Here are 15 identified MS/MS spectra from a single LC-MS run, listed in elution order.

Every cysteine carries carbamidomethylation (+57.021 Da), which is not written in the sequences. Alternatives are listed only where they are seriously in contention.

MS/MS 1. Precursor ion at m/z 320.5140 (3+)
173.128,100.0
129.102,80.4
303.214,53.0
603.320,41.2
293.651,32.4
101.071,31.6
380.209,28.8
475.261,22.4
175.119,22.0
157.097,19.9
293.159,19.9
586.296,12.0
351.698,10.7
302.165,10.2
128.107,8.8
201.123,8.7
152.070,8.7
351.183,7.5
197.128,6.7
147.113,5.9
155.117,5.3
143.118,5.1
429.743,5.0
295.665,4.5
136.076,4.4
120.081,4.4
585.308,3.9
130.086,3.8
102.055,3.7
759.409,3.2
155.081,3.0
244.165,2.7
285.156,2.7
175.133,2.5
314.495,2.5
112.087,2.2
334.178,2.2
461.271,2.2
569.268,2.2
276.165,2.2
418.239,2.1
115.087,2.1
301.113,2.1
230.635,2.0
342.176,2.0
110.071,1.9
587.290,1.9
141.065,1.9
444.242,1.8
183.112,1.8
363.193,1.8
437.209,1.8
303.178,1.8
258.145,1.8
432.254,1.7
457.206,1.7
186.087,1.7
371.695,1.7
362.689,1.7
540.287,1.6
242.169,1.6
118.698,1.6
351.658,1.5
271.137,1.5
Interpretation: TVGVQGDKR 99%
Modifications: none | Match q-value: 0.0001
What each peak is:
a2	173.128
int. VG-CO	129.102
y2	303.214
y5	603.320
y5-NH3++	293.651
Q immonium	101.071
y7++	380.209
y4	475.261
y1	175.119
int. VG	157.097
y5-H2O++	293.159
y5-NH3	586.296
y6++	351.698
y5++	302.165
b2	201.123
y8++	429.743
y5-H2O	585.308
y7	759.409
int. GVQ	285.156
R-NH3 immonium	112.087
y3	418.239
int. QGD	301.113
int. GVQG	342.176
b2-H2O	183.112
b3	258.145
int. QG	186.087
y7-NH3++	371.695

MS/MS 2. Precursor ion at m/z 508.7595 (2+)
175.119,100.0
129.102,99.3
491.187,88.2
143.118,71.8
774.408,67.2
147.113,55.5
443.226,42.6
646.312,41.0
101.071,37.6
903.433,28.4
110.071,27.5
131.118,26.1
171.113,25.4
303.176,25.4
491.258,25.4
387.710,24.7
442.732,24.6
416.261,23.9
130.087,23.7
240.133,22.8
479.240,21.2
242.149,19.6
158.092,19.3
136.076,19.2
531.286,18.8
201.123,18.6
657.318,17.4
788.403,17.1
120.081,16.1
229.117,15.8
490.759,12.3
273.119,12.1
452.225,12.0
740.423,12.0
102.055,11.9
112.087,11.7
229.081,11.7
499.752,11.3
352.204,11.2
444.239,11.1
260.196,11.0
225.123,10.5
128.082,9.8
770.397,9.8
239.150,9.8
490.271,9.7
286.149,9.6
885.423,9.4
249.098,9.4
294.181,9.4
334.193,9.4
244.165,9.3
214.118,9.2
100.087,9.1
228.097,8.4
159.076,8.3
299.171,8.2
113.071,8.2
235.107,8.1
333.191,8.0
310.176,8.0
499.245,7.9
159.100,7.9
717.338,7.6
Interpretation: IDNVQHYK 98%
Modifications: none | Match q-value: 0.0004
What each peak is:
y1-H2O	129.102
y1	147.113
Q immonium	101.071
y7	903.433
H immonium	110.071
y1-NH3	130.087
Y immonium	136.076
a2	201.123
y6	788.403
b2	229.117
precursor-H2O++	499.752
y7-H2O	885.423
y2	310.176

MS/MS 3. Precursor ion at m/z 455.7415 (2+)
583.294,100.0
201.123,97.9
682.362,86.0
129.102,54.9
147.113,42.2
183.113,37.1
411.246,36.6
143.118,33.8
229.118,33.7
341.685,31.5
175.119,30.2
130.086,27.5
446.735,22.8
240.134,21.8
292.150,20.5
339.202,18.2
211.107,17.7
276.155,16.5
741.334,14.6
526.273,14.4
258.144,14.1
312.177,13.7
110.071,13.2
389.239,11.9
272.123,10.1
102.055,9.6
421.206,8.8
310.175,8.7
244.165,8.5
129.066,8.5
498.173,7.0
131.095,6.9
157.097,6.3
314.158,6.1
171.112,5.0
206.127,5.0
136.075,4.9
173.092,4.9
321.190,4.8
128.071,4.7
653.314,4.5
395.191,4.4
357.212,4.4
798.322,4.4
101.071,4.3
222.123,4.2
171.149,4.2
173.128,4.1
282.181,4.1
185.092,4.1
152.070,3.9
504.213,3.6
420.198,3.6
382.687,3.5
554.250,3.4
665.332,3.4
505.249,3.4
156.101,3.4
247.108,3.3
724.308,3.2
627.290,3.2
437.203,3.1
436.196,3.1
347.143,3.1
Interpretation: EVVGDVHR 99%
Modifications: none | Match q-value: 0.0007
What each peak is:
y5	583.294
a2	201.123
y6	682.362
int. VG-CO	129.102
y3	411.246
b2	229.118
y6++	341.685
y1	175.119
precursor-H2O++	446.735
y5++	292.150
b2-H2O	211.107
y4	526.273
y2	312.177
H immonium	110.071
int. VGD	272.123
a1	102.055
b3-H2O	310.175
int. VG	157.097
y6-NH3	665.332

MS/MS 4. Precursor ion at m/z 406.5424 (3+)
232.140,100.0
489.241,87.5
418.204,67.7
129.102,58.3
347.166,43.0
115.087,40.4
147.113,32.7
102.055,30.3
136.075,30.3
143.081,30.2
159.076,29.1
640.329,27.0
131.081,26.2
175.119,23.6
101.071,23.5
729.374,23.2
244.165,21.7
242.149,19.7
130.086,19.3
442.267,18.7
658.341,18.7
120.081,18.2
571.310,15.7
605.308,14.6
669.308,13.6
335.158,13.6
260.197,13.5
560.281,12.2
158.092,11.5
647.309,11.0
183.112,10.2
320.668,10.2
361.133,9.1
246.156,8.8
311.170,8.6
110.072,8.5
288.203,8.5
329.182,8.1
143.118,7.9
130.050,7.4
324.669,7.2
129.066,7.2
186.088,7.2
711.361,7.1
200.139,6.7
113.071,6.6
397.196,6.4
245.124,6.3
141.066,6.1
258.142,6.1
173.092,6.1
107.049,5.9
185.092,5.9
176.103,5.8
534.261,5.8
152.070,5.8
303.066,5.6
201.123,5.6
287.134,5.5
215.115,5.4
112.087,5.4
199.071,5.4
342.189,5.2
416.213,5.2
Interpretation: KAELESAAADGR 99%
Modifications: none | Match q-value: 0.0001
What each peak is:
y2	232.140
y5	489.241
y4	418.204
y3	347.166
int. AA-CO	115.087
E immonium	102.055
int. AA	143.081
int. SA	159.076
b6-H2O	640.329
int. SA-CO	131.081
y1	175.119
b7	729.374
b4	442.267
b6	658.341
b5	571.310
y6	560.281
y1-NH3	158.092
y7	647.309
b2-NH3	183.112
b6-H2O++	320.668
b3-H2O	311.170
b3	329.182
b7-H2O	711.361
b2	200.139
y5++	245.124
int. SA-H2O	141.066
y2-NH3	215.115
R-NH3 immonium	112.087

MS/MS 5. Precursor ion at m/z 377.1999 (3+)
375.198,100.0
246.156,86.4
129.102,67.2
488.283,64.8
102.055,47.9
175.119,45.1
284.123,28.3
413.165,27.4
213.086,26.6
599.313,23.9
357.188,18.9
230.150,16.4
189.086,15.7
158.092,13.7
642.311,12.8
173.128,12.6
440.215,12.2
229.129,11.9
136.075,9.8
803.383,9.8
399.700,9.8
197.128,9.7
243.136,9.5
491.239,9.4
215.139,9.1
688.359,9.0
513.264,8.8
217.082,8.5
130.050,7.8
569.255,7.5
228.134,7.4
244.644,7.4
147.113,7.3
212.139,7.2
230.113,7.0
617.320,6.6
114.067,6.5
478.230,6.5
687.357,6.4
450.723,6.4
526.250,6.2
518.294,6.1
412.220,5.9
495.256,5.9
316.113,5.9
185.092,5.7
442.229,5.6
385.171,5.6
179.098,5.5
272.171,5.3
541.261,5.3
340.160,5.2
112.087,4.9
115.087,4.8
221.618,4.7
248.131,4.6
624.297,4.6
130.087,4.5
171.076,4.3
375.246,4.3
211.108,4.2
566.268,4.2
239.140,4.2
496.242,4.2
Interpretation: TKPDAELEAR 98%
Modifications: none | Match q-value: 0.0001
What each peak is:
y3	375.198
y2	246.156
y4	488.283
E immonium	102.055
y1	175.119
int. PDA	284.123
int. PDAE	413.165
int. PD	213.086
y5-H2O	599.313
y3-H2O	357.188
b2	230.150
y1-NH3	158.092
b6	642.311
y2-NH3	229.129
y7	803.383
y6	688.359
b5	513.264
y4++	244.644
b2-H2O	212.139
y5	617.320
y8++	450.723
int. PDAEL	526.250
int. KPDA	412.220
b5-H2O	495.256
int. DAE	316.113
int. PD-CO	185.092
b4	442.229
y3-H2O++	179.098
R-NH3 immonium	112.087
b4++	221.618
b5-H2O++	248.131
b6-H2O	624.297
b5-NH3	496.242

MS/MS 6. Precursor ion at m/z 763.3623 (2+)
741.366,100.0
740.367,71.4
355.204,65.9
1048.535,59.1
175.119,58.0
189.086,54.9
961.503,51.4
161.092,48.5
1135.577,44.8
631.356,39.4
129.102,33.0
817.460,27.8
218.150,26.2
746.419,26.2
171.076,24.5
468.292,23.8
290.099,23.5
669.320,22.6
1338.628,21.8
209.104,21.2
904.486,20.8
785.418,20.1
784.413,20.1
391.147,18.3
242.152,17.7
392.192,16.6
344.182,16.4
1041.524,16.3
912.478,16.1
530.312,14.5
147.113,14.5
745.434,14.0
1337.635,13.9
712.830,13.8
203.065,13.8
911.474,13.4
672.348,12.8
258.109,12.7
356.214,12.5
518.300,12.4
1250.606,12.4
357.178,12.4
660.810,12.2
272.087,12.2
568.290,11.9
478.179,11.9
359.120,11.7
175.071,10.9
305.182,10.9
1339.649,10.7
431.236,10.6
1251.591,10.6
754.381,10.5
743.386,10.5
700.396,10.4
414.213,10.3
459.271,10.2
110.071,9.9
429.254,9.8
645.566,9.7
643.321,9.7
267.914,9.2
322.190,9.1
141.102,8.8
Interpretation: TSSDSSGSSVYIHAK 99%
Modifications: none | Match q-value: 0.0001
What each peak is:
y3	355.204
y10	1048.535
b2	189.086
y9	961.503
a2	161.092
y11	1135.577
y5	631.356
y1-H2O	129.102
y7	817.460
y2	218.150
b2-H2O	171.076
y4	468.292
int. SSD	290.099
y13++	669.320
y13 isotope	1338.628
int. HA	209.104
y8	904.486
b4	391.147
y1	147.113
y13	1337.635
y14++	712.830
int. SD	203.065
b3-H2O	258.109
y12	1250.606
y13-NH3++	660.810
int. SSD-H2O	272.087
y11++	568.290
b5	478.179
int. SS	175.071
int. YIH	414.213
H immonium	110.071
int. IHA	322.190

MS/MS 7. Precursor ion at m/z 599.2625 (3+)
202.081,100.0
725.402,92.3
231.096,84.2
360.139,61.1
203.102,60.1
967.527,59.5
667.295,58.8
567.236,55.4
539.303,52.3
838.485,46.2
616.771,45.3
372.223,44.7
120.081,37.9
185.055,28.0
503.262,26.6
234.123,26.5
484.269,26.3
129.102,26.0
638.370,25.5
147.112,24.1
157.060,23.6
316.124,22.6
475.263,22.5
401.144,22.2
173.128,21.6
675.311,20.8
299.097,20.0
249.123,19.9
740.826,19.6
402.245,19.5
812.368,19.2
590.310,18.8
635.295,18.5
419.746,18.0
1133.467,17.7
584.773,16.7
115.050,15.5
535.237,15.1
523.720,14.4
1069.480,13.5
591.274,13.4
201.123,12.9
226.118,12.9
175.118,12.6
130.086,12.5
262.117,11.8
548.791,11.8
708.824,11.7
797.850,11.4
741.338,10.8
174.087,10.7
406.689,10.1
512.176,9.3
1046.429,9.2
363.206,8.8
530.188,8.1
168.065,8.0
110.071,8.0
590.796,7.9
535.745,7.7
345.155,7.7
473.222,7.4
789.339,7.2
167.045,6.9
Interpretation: SNNFTVSSM[+15.9949]HGDMPQK 99%
Modifications: oxidation on M9 | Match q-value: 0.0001
What each peak is:
b2	202.081
y12++	667.295
y10++	567.236
y11++	616.771
y3	372.223
F immonium	120.081
b2-NH3	185.055
y4	503.262
y1-H2O	129.102
y1	147.112
b3	316.124
y6	675.311
b3-NH3	299.097
y13++	740.826
y7	812.368
y12-CH4SO++	635.295
y10	1133.467
y11-CH4SO++	584.773
y10-CH4SO++	535.237
y9++	523.720
y1-NH3	130.086
y14++	797.850
a2	174.087
y7++	406.689
y9	1046.429
H immonium	110.071
y14-NH3++	789.339

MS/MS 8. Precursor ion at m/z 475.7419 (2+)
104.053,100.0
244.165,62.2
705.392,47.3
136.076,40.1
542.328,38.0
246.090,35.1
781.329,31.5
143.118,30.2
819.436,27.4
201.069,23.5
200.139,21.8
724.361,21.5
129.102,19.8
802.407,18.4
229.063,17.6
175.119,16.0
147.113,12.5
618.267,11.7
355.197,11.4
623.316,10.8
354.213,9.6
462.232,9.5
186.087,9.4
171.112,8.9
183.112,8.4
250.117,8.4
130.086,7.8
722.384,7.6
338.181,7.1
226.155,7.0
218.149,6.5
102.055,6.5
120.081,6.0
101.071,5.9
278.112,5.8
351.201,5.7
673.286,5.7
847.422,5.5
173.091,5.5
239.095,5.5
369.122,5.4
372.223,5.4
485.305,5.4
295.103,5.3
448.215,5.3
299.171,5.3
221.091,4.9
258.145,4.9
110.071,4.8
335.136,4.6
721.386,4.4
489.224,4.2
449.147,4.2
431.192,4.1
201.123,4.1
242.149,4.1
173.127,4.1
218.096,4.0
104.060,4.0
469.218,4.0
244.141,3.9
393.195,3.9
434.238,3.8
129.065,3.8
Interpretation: MNYGLQPK 99%
Modifications: none | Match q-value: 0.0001
What each peak is:
M immonium	104.053
y2	244.165
y6	705.392
Y immonium	136.076
y5	542.328
b2	246.090
int. GL-CO	143.118
y7	819.436
y1-H2O	129.102
y7-NH3	802.407
b2-NH3	229.063
y1	147.113
y3-NH3	355.197
y3-H2O	354.213
int. YGLQ	462.232
int. GL	171.112
int. NY-CO	250.117
y1-NH3	130.086
y2-H2O	226.155
Q immonium	101.071
int. NY	278.112
y3	372.223
y4	485.305
int. NYGL	448.215
int. GLQ	299.171
int. YG	221.091
int. NYG	335.136
b4-NH3	449.147
int. LQ	242.149
a2	218.096

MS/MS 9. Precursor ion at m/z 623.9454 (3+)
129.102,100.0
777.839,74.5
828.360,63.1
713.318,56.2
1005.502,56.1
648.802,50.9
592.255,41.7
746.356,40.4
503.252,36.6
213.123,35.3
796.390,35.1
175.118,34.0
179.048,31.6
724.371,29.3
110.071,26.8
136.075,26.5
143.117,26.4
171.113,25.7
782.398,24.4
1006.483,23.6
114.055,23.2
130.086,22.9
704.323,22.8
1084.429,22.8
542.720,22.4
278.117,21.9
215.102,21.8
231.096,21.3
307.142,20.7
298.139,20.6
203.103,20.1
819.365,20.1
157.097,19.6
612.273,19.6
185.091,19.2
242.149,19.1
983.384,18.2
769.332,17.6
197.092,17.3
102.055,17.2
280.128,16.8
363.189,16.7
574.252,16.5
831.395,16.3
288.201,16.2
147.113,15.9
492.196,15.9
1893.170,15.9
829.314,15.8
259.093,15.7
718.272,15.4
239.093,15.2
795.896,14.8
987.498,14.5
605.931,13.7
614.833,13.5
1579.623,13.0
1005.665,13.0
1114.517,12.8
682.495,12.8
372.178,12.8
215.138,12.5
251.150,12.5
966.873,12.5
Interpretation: [+42.0106]-ATTEELVTHQGGCHCK 99%
Modifications: acetylation on the N-terminus | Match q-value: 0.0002
What each peak is:
y1-H2O	129.102
y13++	777.839
y14++	828.360
y12++	713.318
y11++	648.802
y10++	592.255
H immonium	110.071
b9-H2O	1006.483
b1	114.055
y1-NH3	130.086
y12-H2O++	704.323
y9	1084.429
y9++	542.720
b2	215.102
int. TE	231.096
y2	307.142
b3-H2O	298.139
int. TT	203.103
y14-H2O++	819.365
int. TT-H2O	185.091
y8	983.384
y13-NH3++	769.332
b2-H2O	197.092
E immonium	102.055
y1	147.113
y8++	492.196
y7-NH3	829.314
int. EE	259.093
y6	718.272

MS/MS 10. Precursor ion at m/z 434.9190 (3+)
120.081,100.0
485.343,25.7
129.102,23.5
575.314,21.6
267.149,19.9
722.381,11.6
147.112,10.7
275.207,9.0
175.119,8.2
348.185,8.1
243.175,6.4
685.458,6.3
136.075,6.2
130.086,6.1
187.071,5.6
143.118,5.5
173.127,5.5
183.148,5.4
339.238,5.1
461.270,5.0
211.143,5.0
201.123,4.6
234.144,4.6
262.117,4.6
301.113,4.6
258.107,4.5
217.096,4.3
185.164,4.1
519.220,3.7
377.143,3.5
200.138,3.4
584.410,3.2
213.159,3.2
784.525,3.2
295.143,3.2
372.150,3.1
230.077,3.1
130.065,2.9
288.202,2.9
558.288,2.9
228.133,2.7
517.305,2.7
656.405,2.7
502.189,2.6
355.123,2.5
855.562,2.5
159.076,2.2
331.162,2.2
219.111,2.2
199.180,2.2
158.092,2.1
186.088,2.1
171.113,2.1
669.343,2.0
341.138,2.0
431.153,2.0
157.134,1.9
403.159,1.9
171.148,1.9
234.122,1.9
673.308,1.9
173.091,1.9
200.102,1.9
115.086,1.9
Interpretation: FNDAAVTVPIKK 99%
Modifications: none | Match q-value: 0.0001
What each peak is:
F immonium	120.081
y4	485.343
y1-H2O	129.102
y1	147.112
y2	275.207
y4++	243.175
y6	685.458
y1-NH3	130.086
int. DA	187.071
int. AV-CO	143.118
int. VT-CO	173.127
int. PI-CO	183.148
int. PIK	339.238
int. PI	211.143
int. VT	201.123
b2	262.117
int. NDA	301.113
int. DAA	258.107
b5	519.220
b3	377.143
y5	584.410
y7	784.525
int. NDAA	372.150
int. ND	230.077
b5-NH3	502.189
y8	855.562
int. DA-CO	159.076
int. AV	171.113
b4-NH3	431.153
a2	234.122

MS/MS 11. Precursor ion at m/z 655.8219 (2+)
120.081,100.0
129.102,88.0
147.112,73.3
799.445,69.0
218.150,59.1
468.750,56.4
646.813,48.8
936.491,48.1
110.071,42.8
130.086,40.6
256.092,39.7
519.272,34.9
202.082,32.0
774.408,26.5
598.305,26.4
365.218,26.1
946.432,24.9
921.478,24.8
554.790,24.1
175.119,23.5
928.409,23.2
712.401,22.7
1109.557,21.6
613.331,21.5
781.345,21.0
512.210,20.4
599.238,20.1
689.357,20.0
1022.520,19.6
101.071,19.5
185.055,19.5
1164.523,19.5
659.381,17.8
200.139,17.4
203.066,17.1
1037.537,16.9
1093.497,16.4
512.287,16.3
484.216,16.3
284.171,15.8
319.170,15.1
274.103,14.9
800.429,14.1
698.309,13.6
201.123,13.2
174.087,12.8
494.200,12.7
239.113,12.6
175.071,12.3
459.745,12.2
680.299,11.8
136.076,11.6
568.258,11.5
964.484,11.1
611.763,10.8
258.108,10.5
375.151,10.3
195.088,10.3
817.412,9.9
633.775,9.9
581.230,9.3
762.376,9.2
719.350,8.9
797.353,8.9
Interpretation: DSATHSVTFFAK 99%
Modifications: none | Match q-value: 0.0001
What each peak is:
F immonium	120.081
y1-H2O	129.102
y1	147.112
y2	218.150
y8++	468.750
precursor-H2O++	646.813
y8	936.491
H immonium	110.071
y1-NH3	130.086
b3-H2O	256.092
y9++	519.272
y11++	598.305
y3	365.218
b9	946.432
y10++	554.790
b9-H2O	928.409
y6	712.401
y5	613.331
b8-H2O	781.345
b5	512.210
b6	599.238
b2-H2O	185.055
b11	1164.523
y2-H2O	200.139
b2	203.066
y9	1037.537
b10	1093.497
y4	512.287
a5	484.216
b3	274.103
b7	698.309
y2-NH3	201.123
b5-H2O	494.200
int. TH	239.113
a2	175.071
y8-H2O++	459.745
b7-H2O	680.299
b4	375.151
b6-H2O	581.230

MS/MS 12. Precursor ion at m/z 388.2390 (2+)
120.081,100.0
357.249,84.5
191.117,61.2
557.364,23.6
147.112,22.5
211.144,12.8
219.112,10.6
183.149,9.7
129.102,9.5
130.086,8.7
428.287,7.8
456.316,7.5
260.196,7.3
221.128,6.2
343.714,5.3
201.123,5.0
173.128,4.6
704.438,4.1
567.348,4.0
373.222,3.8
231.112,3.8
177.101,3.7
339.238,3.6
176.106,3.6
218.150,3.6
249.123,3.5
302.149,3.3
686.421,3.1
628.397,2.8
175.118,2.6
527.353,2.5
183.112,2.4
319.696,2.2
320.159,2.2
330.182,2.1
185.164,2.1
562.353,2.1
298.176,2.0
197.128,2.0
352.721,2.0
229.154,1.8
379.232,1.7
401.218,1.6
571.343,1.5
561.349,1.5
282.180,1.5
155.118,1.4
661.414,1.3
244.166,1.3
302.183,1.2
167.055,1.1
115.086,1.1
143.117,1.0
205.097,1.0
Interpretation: AFTVPLK 99%
Modifications: none | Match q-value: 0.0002
What each peak is:
F immonium	120.081
y3	357.249
a2	191.117
y5	557.364
y1	147.112
int. PL	211.144
b2	219.112
int. PL-CO	183.149
y1-H2O	129.102
y1-NH3	130.086
y4	456.316
y2	260.196
int. FT-CO	221.128
y6-H2O++	343.714
int. TV	201.123
int. TV-CO	173.128
y6	704.438
int. FT-H2O	231.112
y3-H2O	339.238
int. FT	249.123
b3-H2O	302.149
y6-H2O	686.421
int. TV-H2O	183.112
b3	320.159
int. TVP	298.176
int. VP	197.128
y6++	352.721
precursor-H2O++	379.232
b4-H2O	401.218

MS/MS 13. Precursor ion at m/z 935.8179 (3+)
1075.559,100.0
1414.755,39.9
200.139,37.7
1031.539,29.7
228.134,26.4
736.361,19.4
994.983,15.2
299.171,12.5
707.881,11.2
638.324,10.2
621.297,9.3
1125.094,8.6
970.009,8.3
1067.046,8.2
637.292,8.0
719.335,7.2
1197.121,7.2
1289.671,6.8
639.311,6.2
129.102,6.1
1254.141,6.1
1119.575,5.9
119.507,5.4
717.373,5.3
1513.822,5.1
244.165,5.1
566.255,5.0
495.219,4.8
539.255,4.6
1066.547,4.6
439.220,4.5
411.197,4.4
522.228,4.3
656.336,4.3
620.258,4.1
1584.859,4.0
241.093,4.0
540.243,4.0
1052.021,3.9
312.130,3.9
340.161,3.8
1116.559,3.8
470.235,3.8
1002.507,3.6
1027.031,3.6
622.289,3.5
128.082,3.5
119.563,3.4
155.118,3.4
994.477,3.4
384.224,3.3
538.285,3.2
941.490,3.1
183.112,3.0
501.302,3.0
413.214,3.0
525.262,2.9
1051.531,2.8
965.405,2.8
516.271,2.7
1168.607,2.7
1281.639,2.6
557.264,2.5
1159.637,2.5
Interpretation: NIANGSVPNGPEAAVPSAKPPGIEVYEK 99%
Modifications: none | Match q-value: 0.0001
What each peak is:
y21++	1075.559
y13	1414.755
a2	200.139
y9	1031.539
b2	228.134
b8-NH3	736.361
b3	299.171
y13++	707.881
b7-H2O	638.324
y22++	1125.094
y19++	970.009
y21-NH3++	1067.046
y24++	1197.121
b7-NH3	639.311
y1-H2O	129.102
y25++	1254.141
y14	1513.822
int. PNGPEA	566.255
int. PNGPE	495.219
b6-H2O	539.255
y21-H2O++	1066.547
y3	439.220
b7	656.336
y15	1584.859
b6-NH3	540.243
b5	470.235
y20++	1027.031
int. PSAK	384.224
y4	538.285
b4	413.214
y9++	516.271
y23++	1168.607
b6	557.264
y10	1159.637

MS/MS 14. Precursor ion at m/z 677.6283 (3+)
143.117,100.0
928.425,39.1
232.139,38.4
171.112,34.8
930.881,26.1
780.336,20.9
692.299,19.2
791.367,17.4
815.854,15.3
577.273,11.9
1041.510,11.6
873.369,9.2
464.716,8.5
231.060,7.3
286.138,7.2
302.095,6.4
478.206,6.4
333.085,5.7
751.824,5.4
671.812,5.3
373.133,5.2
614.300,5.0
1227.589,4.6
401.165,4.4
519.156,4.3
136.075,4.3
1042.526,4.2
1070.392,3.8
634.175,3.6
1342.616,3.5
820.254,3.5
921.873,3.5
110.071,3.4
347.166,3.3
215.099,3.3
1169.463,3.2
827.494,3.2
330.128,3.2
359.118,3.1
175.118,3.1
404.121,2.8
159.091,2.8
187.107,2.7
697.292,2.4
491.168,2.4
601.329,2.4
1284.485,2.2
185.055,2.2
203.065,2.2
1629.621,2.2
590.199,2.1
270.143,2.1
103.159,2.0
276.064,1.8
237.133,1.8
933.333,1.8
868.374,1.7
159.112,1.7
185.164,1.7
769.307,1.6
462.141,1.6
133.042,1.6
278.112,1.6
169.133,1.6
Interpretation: AVDDAGCDWIHVDVMDGR 99%
Modifications: only the fixed ones | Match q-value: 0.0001
What each peak is:
a2	143.117
y8	928.425
y2	232.139
b2	171.112
y16++	930.881
y13++	780.336
y6	692.299
y7	791.367
y14++	815.854
y5	577.273
y9	1041.510
y15++	873.369
y8++	464.716
int. DD	231.060
b3	286.138
int. DDA	302.095
y4	478.206
int. GCD	333.085
y12++	751.824
y11++	671.812
y10++	614.300
y10	1227.589
b4	401.165
y11	1342.616
y16-H2O++	921.873
H immonium	110.071
y3	347.166
int. VDD	330.128
int. DDAG	359.118
y1	175.118
int. DAGC	404.121
W immonium	159.091
int. DD-CO	203.065
int. CD	276.064
int. HV	237.133
int. CDW	462.141
C(cam) immonium	133.042

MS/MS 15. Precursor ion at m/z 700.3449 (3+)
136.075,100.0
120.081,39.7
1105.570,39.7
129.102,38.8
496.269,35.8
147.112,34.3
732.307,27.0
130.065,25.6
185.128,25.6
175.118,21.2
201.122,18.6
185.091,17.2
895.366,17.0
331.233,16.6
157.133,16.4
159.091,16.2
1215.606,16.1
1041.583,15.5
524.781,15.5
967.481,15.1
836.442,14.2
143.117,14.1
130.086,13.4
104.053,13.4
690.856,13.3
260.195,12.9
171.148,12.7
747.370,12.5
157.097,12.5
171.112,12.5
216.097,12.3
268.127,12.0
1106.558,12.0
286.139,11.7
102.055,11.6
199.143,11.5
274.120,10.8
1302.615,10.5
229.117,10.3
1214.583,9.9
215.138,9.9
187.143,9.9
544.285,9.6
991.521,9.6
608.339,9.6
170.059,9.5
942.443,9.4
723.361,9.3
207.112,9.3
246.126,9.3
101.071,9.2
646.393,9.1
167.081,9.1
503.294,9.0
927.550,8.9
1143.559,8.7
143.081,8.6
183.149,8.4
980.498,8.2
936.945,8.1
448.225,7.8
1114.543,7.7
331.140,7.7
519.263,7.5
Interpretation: ICCIGAGYVGGPTM[+15.9949]AMIALK 95%
Modifications: oxidation on M14 | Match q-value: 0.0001
What each peak is:
Y immonium	136.075
y11	1105.570
y1-H2O	129.102
y9++	496.269
y1	147.112
b7	732.307
b8	895.366
y3	331.233
y10++	524.781
y1-NH3	130.086
M immonium	104.053
y2	260.195
b2	274.120
y11-H2O++	544.285
y9	991.521
a2	246.126
y6	646.393
int. CIG	331.140

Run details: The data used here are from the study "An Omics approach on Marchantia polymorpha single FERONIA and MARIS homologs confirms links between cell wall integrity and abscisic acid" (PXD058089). Source species: Marchantia polymorpha. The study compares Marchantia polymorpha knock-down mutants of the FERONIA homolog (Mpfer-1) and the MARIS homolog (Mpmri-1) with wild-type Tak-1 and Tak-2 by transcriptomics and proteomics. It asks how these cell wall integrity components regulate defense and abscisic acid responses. Sample details: run type: fraction series; material: thallus with rhizoids; pooled conditions: Tak-1, Tak-2, Mpfer-1, Mpmri-1; extract: strong cation exchange fractionation; fraction: SCX fraction 7. Digestion: trypsin. Acquired on Q Exactive Plus with HCD.